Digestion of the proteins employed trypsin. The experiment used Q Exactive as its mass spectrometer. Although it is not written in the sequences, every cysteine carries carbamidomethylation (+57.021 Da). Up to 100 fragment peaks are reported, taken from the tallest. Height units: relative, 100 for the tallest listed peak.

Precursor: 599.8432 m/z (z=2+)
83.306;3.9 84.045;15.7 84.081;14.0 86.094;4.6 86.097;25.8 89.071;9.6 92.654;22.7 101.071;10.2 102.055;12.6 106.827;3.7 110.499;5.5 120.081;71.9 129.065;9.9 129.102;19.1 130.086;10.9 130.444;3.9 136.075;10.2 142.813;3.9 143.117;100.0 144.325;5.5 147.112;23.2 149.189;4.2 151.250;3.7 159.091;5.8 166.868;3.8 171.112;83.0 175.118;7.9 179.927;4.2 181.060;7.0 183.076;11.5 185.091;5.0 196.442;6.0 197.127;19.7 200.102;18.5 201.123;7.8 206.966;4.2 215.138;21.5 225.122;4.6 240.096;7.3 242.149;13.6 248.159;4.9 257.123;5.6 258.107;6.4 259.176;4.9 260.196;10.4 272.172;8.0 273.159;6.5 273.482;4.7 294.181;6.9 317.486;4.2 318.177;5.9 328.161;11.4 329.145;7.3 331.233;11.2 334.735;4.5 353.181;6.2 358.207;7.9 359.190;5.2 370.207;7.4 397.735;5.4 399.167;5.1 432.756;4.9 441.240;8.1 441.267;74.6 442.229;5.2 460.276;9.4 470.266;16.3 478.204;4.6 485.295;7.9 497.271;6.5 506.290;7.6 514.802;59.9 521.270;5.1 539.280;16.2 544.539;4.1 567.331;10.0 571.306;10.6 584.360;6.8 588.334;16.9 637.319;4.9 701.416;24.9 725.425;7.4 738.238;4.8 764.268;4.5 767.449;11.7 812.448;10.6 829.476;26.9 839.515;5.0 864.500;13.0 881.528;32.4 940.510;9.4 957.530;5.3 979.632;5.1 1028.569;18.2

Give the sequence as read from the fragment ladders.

Taking the precursor at m/z 599.8432 with its charge of 2+, we get a neutral mass of 1197.672 Da.

y series, C-terminal residue first, counted from water plus a proton (19.018):
y1 147.112: +128.094 = K
y2 260.196: +113.084 = L/I
y3 331.233: +71.037 = A
y4 460.276: +129.043 = E
y5 588.334: +128.058 = Q
y6 701.416: +113.082 = L/I
y7 829.476: +128.060 = Q
y8 957.530: +128.054 = Q
y9 1028.569: +71.039 = A
Beyond the last y ion, up to the whole peptide (MH+): 170.11 = perhaps A + V, or G + L/I (order unknown)

b fragments, read from the N-terminus, starting with one proton (1.007):
b2 171.112: +170.105 = perhaps A + V, or G + L/I (order unknown)
b3 242.149: +71.037 = A
b4 370.207: +128.058 = Q

Result: <170.105>AQQLQEALK, incomplete where a mass is shown. Read L as L or I.

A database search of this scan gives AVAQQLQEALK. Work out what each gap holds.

AV accounts for the 170.105 gap (calc. 170.106).
Total: 1197.672 Da calculated, 1197.672 Da from the precursor.

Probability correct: 99%
Identified fragments:
y1	147.112
y2	260.196
y3	331.233
y4	460.276
y5	588.334
y6	701.416
y7	829.476
y8	957.530
y9	1028.569
b2	171.112
b3	242.149
b4	370.207
y1-H2O	129.102
y1-NH3	130.086
y5-NH3	571.306
y7-NH3	812.448
y8-NH3	940.510
y8-H2O++	470.266
b4-NH3	353.181
a2	143.117
int AQQ	328.161
int QEA	329.145
int LQEA	442.229
immonium E-H2O	84.045
immonium K-NH3	84.081
immonium L/I	86.097
immonium Q	101.071
immonium E	102.055